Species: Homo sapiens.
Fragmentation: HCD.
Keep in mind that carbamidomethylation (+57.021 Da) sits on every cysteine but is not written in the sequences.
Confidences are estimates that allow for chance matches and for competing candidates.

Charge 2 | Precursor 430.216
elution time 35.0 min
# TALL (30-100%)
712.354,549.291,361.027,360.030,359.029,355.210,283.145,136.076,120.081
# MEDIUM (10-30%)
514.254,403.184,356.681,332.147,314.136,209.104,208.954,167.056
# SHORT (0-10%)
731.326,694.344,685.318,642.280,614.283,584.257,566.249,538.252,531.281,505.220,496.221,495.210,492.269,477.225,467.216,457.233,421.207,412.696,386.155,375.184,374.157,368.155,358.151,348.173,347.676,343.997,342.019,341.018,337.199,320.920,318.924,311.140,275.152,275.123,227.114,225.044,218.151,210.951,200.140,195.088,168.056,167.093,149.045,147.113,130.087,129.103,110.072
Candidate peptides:
* FYGHHAK, probability 0.99
Formula: C41H54N12O9
Monoisotopic mass: 858.4137 Da
Bond coverage: 6 of 6
Protein: WD repeat-containing protein 1 (WDR1, O75083)
Residues: 528-534
Taxon: Homo sapiens
Neutral mass: 858.417 Da
Order not shown by the fragments: none
Assignments: imm(H) at 110.072 | imm(F) at 120.081 | y1-H2O at 129.103 | y1-NH3 at 130.087 | imm(Y) at 136.076 | y1 at 147.113 | internal-GH-CO at 167.093 | internal-GH at 195.088 | y2-H2O at 200.140 | internal-HA at 209.104 | y2 at 218.151 | y5++ at 275.152 | a2 at 283.145 | b2 at 311.140 | internal-GHH at 332.147 | y3-H2O at 337.199 | y3 at 355.210 | y6++ at 356.681 | internal-YGH at 358.151 | internal-GHHA at 403.184 | prec-H2O++ at 421.207 | a4 at 477.225 | y4 at 492.269 | internal-YGHH at 495.210 | b4 at 505.220 | y5 at 549.291 | a5 at 614.283 | b5 at 642.280 | y6 at 712.354